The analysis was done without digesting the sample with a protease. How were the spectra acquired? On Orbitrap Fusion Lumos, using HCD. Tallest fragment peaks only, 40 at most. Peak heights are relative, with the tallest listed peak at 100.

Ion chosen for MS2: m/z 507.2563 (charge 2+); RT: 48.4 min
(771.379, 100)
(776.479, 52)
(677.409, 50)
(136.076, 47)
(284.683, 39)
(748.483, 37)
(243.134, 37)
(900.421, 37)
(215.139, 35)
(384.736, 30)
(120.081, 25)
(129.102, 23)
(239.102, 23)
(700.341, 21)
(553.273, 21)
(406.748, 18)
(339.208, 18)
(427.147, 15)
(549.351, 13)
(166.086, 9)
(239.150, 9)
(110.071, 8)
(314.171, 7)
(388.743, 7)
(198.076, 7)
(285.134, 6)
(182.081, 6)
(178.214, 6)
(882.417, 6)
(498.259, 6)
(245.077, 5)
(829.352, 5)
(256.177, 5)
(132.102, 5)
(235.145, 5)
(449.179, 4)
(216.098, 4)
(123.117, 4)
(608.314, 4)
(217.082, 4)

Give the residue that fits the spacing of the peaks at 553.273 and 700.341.
It works out to 147.068, which fits phenylalanine (F) (residue mass 147.068).

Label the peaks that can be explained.
182.081	y1 +Y
553.273	y4 +SQR
700.341	y5 +F
771.379	y6 +A
900.421	y7 +E
243.134	b2 +IE
314.171	b3 +A
882.417	y7-H2O
215.139	a2
216.098	internal-SQ
120.081	immonium F
136.076	immonium Y

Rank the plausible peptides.
  IEAFSQRY (confident, 99%)

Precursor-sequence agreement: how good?
The calculated value is m/z 507.2562, and the resulting error is +0.2 ppm.

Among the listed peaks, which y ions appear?
y1, y4, y5, y6 and y7.

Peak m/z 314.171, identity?
The peak at m/z 314.171 comes from b3, that is, the first 3 residues (IEA), charge 1+.